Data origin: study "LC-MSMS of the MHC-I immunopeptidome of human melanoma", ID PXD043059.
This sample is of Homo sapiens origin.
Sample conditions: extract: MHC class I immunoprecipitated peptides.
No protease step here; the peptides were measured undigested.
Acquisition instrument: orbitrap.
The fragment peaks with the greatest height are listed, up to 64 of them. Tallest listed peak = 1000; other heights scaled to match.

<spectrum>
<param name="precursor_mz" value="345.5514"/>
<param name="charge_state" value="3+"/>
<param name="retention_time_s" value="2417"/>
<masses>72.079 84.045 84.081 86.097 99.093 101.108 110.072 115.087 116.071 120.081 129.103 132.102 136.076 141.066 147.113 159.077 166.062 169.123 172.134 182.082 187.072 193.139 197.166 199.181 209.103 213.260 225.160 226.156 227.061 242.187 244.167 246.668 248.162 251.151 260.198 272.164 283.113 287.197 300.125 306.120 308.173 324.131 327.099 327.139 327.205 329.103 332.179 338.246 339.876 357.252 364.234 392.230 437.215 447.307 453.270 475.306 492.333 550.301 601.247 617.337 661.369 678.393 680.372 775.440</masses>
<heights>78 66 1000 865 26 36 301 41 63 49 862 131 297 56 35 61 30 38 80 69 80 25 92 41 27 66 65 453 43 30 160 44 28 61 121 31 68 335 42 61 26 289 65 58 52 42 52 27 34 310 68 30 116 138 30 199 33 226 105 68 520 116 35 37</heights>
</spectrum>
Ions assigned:
mz,ion
132.102,y1+
260.198,y2+
357.252,y3+
272.164,y5++
680.372,y6+
242.187,b2+
492.333,b4+
246.668,b4++
678.393,b6+
775.440,b7+
332.179,y6-NH3++
225.160,b2-NH3+
338.246,b3-NH3+
475.306,b4-NH3+
661.369,b6-NH3+
101.108,a1+
339.876,p-NH3+++
324.131,int. HAD
364.234,int. LIH
437.215,int. IHAD
84.081,K-NH3 immonium
86.097,L/I immonium
110.072,H immonium
Top candidate: KLIHADPKL
Confidence: near certain, 99%
PTMs: none
Chemical formula: C48H83N13O12
Calculated mass: 1033.6284 Da
Backbone bonds with an ion: 6 of 8
Taxon: Homo sapiens
Neutral mass: 1033.632 Da
Order taken from the database: K1-L2, A5-D6